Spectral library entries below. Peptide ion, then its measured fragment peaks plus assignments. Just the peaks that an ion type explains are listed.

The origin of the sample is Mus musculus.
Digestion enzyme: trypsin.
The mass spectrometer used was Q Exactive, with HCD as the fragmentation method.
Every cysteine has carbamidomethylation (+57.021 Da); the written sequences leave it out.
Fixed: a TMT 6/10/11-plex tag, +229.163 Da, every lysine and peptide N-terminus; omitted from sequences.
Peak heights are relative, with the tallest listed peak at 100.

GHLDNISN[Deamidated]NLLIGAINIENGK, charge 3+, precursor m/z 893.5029
171.1131 / 9 = int(IG); 200.1397 / 29 = int(NI-CO); 202.0827 / 8 = int(DN-CO)
228.1346 / 32 = int(NI); 230.0774 / 26 = int(DN); 230.1705 / 52 = whole tag
242.1500 / 12 = int(IGA); 287.1917 / 9 = b1; 317.1095 / 14 = int(SN[Deamidated]N)
326.6845 / 36 = b4 2+; 343.1620 / 14 = int(LDN); 375.1929 / 24 = b5-NH3 2+
376.2758 / 24 = y1; 383.7063 / 100 = b5 2+; 396.2563 / 14 = a2
424.2513 / 50 = b2; 430.1937 / 12 = int(DNIS); 433.2977 / 66 = y2
440.2486 / 64 = b6 2+; 474.7596 / 39 = b7-H2O 2+; 483.7646 / 18 = b7 2+
530.3132 / 11 = y3-NH3; 537.3353 / 24 = b3; 541.2781 / 13 = b8 2+
547.3410 / 68 = y3; 589.2942 / 44 = b9-H2O 2+; 589.7923 / 46 = b9-NH3 2+
598.2996 / 73 = b9 2+; 645.8355 / 23 = b10-H2O 2+; 646.3337 / 23 = b10-NH3 2+
652.3623 / 51 = b4; 654.8414 / 73 = b10 2+; 658.3718 / 20 = y4-H2O
659.3577 / 12 = y4-NH3; 676.3832 / 73 = y4; 711.3835 / 11 = b11 2+
766.4053 / 52 = b5; 789.4678 / 24 = y5; 851.4951 / 16 = a6
879.4898 / 46 = b6; 886.4854 / 10 = y6-NH3; 903.5111 / 32 = y6
948.5111 / 21 = b7-H2O; 966.5220 / 18 = b7; 1016.5956 / 10 = y7
1144.6545 / 11 = y9
Confidence: 0.90
Other possibilities: GHLDNISNN[Deamidated]LLIGAINIENGK (confidence 0.10)

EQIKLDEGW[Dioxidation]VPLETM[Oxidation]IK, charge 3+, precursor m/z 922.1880
230.1705 / 95 = whole tag; 331.2181 / 10 = a1; 340.1870 / 12 = int(PLE)
359.2133 / 23 = b1; 376.2761 / 72 = y1; 479.3111 / 14 = b4 2+
487.2718 / 23 = b2; 489.3605 / 28 = y2; 535.8546 / 8 = b5 2+
572.3601 / 5 = a3; 572.3979 / 24 = y3-CH4SO; 593.3666 / 100 = b6 2+
600.3560 / 12 = b3; 657.8881 / 19 = b7 2+; 673.4448 / 33 = y4-CH4SO
686.4019 / 10 = b8 2+; 737.4456 / 6 = y4; 795.4332 / 68 = b9 2+
795.9344 / 79 = b9 2+ iso1; 802.4882 / 19 = y5-CH4SO; 844.9673 / 22 = b10 2+
845.4688 / 31 = b10 2+ iso1; 866.4851 / 5 = y5; 900.8553 / 7 = parent-CH4SO 3+
901.1882 / 15 = parent-CH4SO 3+ iso1; 915.5762 / 8 = y6-CH4SO; 950.0333 / 4 = b12 2+
950.5342 / 8 = b12 2+ iso1; 1012.6252 / 45 = y7-CH4SO; 1076.6272 / 5 = y7
1185.7263 / 7 = b6; 1589.8567 / 4 = b9
Confidence: 0.90

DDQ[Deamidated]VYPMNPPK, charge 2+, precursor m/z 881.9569
136.0757 / 9 = Imm-Y; 230.1702 / 100 = whole tag; 343.1434 / 10 = int(PMN)
345.1970 / 19 = b1; 376.2755 / 99 = y1; 460.2243 / 47 = b2
473.3276 / 23 = y2; 552.3721 / 6 = y3-H2O; 561.2709 / 12 = a3
570.3812 / 58 = y3; 589.2664 / 51 = b3; 660.3370 / 18 = a4
684.4222 / 9 = y4; 688.3329 / 34 = b4; 823.4030 / 12 = a5
851.3984 / 26 = b5; 912.5172 / 7 = y6
Confidence: 0.99